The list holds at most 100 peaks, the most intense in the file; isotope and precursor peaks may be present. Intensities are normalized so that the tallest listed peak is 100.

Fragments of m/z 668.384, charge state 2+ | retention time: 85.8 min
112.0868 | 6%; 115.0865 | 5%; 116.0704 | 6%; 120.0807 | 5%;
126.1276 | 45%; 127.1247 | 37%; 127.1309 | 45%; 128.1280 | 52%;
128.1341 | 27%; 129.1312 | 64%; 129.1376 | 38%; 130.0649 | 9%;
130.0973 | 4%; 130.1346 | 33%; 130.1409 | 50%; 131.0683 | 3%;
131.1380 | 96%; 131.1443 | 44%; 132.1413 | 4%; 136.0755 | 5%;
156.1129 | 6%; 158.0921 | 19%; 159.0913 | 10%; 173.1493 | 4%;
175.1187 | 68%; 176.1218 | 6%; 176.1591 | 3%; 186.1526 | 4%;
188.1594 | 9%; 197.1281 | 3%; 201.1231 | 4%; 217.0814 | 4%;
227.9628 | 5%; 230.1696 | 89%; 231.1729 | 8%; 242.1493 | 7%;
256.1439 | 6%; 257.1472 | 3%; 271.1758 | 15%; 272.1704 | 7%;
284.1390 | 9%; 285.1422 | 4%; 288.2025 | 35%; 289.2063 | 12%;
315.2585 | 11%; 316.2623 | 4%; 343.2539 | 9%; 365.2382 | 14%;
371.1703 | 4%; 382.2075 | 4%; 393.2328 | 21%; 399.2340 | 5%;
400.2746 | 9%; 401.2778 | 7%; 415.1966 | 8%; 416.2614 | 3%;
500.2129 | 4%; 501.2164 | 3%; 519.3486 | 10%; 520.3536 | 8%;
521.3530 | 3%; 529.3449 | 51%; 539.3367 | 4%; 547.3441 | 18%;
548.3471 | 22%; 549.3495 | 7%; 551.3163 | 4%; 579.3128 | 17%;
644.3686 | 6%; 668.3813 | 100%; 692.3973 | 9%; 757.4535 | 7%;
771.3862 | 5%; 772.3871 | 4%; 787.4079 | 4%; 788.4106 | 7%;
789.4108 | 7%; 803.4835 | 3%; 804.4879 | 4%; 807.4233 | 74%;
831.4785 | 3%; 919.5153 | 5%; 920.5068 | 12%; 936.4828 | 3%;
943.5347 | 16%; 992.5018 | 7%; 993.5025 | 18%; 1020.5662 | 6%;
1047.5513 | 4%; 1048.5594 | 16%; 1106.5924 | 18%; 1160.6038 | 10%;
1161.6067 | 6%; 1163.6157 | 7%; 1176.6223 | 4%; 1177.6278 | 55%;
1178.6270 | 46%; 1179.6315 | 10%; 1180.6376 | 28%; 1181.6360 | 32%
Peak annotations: y1 +R = 175.12, y2 +L = 288.20, y3 +Q = 416.26, y4 +I = 529.34, y5 +D = 644.37, y6 +L = 757.45, y7 +W = 943.53, b1 +(tmt)-Y = 393.23, b2 +W = 579.31, b3 +L = 692.40, b4 +D = 807.42, b5 +I = 920.51, b6 +Q = 1048.56, y1-NH3 = 158.09, y2-NH3 = 271.18, y3-NH3 = 399.23, b4-H2O = 789.41, a1 = 365.24, a2 = 551.32, a6 = 1020.57, p++ = 668.38, internal-IQ = 242.15, internal-WLD = 415.20, imm. R-NH3 = 112.09, imm. Y = 136.08, imm. W = 159.09, intact tag = 230.17, reporter = 126.13, reporter = 127.12, reporter = 127.13, reporter = 128.13, reporter = 128.13, reporter = 129.13, reporter = 129.14, reporter = 130.13, reporter = 130.14, reporter = 131.14, reporter = 131.14, reporter 13C = 132.14, y1 13C = 176.12, intact tag 13C = 231.17, y2 13C = 289.21
Proposed sequence: (tmt)-YWLDIQLR - confident
Chemical formula: C61[13C]4H99N14[15N]O15
Calculated mass: 1334.7550 Da
Intensity explained: 70%
Backbone bonds with an ion: 7 of 7
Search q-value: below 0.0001
Species: Drosophila melanogaster
Order not shown by the fragments: none

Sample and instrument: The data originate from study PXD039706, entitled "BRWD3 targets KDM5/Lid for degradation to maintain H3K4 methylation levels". Species sampled: Drosophila melanogaster. The digestion used trypsin. The instrument in this experiment was Orbitrap Fusion; ions were fragmented by HCD.